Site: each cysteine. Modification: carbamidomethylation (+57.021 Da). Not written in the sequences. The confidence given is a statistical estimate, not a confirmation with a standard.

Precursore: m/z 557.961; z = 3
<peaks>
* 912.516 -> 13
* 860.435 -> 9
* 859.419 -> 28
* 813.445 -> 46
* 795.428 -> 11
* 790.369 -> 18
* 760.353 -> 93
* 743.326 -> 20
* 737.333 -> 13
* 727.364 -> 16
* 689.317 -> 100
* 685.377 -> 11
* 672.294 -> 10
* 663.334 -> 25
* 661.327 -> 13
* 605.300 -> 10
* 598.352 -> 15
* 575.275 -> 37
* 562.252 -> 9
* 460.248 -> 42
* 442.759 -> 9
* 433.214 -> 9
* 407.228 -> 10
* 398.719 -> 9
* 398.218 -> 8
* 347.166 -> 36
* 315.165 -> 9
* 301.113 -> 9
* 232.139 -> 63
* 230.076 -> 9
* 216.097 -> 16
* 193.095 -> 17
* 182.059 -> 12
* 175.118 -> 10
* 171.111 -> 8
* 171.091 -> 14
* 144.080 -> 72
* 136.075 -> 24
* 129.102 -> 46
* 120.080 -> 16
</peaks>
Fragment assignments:
y1	175.118
y2	232.139
y3	347.166
y4	460.248
y5	575.275
y6	689.317
y7	760.353
y8	859.419
b5	598.352
b7	813.445
b7²⁺	407.228
b8	912.516
y6-NH3	672.294
y7-NH3	743.326
b7-H2O	795.428
b7-H2O²⁺	398.218
internal VA	171.111
internal SQ	216.097
internal ND	230.076
internal AND	301.113
internal QVS	315.165
Interpretation: LKEQVSQVANDIDGR
ID confidence: 0.98
Molecular formula: C69H118N22O26; Monoisotopic mass: 1670.8588 Da; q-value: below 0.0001; Source protein: EEA1 (eea-1, G5ED80); Neutral mass: 1670.861 Da

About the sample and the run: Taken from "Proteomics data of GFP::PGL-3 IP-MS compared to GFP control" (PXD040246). Sample species: Caenorhabditis elegans. Recorded for this sample: material: embryos; treatment: heat stress (26 °C); extract: GFP-Trap immunoprecipitation. Cleaved with trypsin. Spectra from Orbitrap Exploris 480, fragmentation method HCD.